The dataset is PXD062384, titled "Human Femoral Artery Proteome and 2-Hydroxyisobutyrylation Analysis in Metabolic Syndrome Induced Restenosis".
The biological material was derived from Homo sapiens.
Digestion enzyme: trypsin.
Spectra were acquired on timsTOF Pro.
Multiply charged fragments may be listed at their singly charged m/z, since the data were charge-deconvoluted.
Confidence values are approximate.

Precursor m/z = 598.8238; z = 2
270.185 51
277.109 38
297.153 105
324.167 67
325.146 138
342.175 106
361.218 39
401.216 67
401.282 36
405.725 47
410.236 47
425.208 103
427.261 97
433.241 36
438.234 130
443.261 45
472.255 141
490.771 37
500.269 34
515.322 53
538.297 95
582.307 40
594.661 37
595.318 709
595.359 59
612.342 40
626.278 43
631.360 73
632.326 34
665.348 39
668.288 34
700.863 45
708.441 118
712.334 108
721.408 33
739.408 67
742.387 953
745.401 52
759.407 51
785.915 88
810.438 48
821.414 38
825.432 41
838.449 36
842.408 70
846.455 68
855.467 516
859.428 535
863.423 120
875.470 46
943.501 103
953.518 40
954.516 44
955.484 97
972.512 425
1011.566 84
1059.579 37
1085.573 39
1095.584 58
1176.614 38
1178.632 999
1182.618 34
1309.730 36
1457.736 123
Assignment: QGGVLFGLYSR
Estimated confidence: 99%
Other contenders: none
Formula: C55H85N15O15 | Matched intensity: 38% | Backbone bonds with an ion: 6 of 10 | Protein match: Thrombospondin-3 (THBS3, P49746) | Location: 68-78 | Organism: Homo sapiens | Residues whose order the peaks leave open: Q1-G2, G3-V4, Y9-R11
Annotation:
y3: 425.208
y4: 538.297
y5: 595.318
y6: 742.387
y7: 855.467
y9: 1011.566
b4: 342.175
y7-17: 838.449
b4-18: 324.167
b4-17: 325.146
b5-17: 438.234